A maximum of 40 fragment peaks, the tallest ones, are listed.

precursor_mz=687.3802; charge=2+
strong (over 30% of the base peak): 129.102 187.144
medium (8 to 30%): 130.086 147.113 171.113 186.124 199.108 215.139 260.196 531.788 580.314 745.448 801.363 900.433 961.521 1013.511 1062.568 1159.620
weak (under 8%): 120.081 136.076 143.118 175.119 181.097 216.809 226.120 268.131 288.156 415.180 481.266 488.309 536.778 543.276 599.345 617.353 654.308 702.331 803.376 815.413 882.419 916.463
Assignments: 147.113 = y1, 260.196 = y2, 488.309 = y4, 617.353 = y5, 745.448 = y6, 961.521 = y8, 481.266 = y8++, 1062.568 = y9, 531.788 = y9++, 1159.620 = y10, 580.314 = y10++, 215.139 = b2, 129.102 = y1-H2O, 130.086 = y1-NH3, 599.345 = y5-H2O, 187.144 = a2, 171.113 = internal-PT-CO, 181.097 = internal-PT-H2O, 199.108 = internal-PT, 415.180 = internal-PTSE, 543.276 = internal-PTSEK
Rank 1: TLPTSEKEEVIK
Probability correct: 99%
Molecular formula: C60H104N14O22; Calculated monoisotopic mass: 1372.7450 Da; Share of listed intensity explained: 74%; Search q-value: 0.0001; Order not fixed by the main ion series: T1-L2, S5-E6, E9-V10

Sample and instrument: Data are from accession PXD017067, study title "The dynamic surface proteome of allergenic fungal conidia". Conditions of this sample: organism: Alternaria alternata; material: resting conidia. The digest was prepared with trypsin. The instrument used was Q Exactive.